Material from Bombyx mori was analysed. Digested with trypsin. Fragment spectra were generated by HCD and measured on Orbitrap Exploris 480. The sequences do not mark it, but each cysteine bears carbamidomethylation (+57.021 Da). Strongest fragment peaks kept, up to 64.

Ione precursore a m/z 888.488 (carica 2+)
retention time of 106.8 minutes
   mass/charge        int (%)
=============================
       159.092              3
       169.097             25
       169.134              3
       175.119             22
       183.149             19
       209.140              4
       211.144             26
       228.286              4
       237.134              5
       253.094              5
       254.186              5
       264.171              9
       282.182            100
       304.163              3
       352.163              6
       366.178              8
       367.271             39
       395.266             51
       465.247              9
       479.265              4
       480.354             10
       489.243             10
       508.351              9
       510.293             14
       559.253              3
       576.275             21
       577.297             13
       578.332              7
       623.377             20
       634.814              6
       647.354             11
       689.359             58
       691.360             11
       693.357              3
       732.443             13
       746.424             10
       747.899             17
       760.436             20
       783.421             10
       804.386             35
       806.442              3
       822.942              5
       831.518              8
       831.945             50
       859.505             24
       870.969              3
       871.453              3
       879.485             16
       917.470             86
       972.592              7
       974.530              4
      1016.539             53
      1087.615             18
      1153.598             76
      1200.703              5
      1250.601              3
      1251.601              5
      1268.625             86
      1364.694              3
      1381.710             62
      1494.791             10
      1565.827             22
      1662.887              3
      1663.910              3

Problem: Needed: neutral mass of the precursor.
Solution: First m/z − 1.00728, then × 2: 1774.961 Da.

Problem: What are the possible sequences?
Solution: LPAIIDHVLDISGQER (0.99)

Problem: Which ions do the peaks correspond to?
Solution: 282.18 (b_3), 917.47 (y_8), 1268.63 (y_11), 1153.60 (y_10), 1381.71 (y_12), 689.36 (y_6), 1016.54 (y_9), 395.27 (b_4), 831.95 (y_15 2+), 367.27 (a_4), 804.39 (y_7), 211.14 (b_2), 169.10 (int PA), 859.51 (b_8), 175.12 (y_1), 1565.83 (y_14), 576.28 (y_5), 760.44 (b_7), 623.38 (b_6), 183.15 (a_2), 1087.62 (b_10), 747.90 (y_13 2+), 879.49 (p-H2O 2+), 510.29 (int PAIID), 577.30 (y_10 2+), 732.44 (a_7), 691.36 (y_12 2+), 647.35 (int PAIIDH), 489.24 (y_4), 480.35 (a_5), 1494.79 (y_13), 783.42 (y_14 2+), 508.35 (b_5), 465.25 (int IDHV), 264.17 (b_3-H2O), 366.18 (int IDH), 972.59 (b_9), 634.81 (y_11 2+), 352.16 (int DHV), 1251.60 (y_11-NH3), 253.09 (int DH), 237.13 (int HV), 822.94 (y_15-H2O 2+), 1200.70 (b_11), 254.19 (a_3), 479.27 (int IIDH), 209.14 (int HV-CO), 1662.89 (y_15), 304.16 (y_2), 1364.69 (y_12-NH3), 559.25 (y_5-NH3)